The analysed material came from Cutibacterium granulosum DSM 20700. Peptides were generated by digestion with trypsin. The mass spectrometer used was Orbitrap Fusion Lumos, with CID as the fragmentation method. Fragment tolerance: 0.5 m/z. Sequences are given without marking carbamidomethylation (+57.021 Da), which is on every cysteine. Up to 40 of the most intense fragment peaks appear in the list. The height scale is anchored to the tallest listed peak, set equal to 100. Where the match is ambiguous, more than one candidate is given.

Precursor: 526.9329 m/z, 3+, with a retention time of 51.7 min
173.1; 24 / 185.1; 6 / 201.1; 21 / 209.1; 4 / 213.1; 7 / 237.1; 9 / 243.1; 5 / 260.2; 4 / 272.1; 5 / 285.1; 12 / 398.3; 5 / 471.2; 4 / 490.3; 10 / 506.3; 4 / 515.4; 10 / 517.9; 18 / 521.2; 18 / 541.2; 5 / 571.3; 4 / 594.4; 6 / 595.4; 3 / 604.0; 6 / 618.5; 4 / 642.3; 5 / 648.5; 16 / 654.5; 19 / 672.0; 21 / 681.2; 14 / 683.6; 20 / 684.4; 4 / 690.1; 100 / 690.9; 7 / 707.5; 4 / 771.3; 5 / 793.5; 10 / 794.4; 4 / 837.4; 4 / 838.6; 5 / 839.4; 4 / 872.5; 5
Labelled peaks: 604.0 y9^2+ | 654.5 y10^2+ | 690.1 y11^2+ | 201.1 b2 | 272.1 b3 | 648.5 b6 | 398.3 b7^2+ | 471.2 y3-18 | 173.1 a2 | 681.2 y11-18^2+ or y11-17^2+ | 521.2 precursor-18^3+
Potential peptides:
1) SLATQFFHTGQWR [90%]
Modified residues: none; Chemical formula: C73H103N21O19; Precursor error: +1.9 ppm; Measured neutral mass: 1577.777 Da